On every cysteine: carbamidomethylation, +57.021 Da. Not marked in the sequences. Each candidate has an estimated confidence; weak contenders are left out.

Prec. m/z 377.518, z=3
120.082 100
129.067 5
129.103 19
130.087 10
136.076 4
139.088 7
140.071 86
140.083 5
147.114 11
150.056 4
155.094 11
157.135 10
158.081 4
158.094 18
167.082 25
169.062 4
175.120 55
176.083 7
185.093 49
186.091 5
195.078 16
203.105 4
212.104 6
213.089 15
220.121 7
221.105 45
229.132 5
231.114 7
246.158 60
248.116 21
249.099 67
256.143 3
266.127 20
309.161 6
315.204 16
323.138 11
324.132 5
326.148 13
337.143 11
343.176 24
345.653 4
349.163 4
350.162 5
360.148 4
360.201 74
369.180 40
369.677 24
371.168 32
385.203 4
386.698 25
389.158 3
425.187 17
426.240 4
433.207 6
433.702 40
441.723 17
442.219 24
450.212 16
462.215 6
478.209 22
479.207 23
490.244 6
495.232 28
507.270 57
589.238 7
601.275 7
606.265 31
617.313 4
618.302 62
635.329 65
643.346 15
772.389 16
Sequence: ETQHQFNAR (confident, 99%)
PTMs: none; Calculated monoisotopic mass: 1129.5265 Da; Matched intensity: 48%; Bond coverage: 6 of 8; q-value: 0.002; Measured neutral mass: 1129.532 Da; Order not shown by the fragments: E1-Q3
Labelled peaks:
mz,ion
120.082,imm F
158.094,y1-NH3
175.120,y1
203.105,a2
213.089,b2-H2O
229.132,y2-NH3
246.158,y2
266.127,int(QH)
343.176,y3-NH3
360.201,y3
386.698,y6++
442.219,y7-NH3++
478.209,b4-H2O
490.244,y4-NH3
495.232,int(TQHQ)
507.270,y4
606.265,b5-H2O
618.302,y5-NH3
635.329,y5
772.389,y6

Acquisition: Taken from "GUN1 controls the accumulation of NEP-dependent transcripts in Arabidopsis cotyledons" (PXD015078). The specimen is from Arabidopsis thaliana. Sample details: strain: Col-0; genotype: wild type; material: seedlings (cotyledons); treatment: lincomycin; time: 6 days after sowing; extract: soluble protein fraction. The digest was prepared with trypsin. MS instrument: Q Exactive.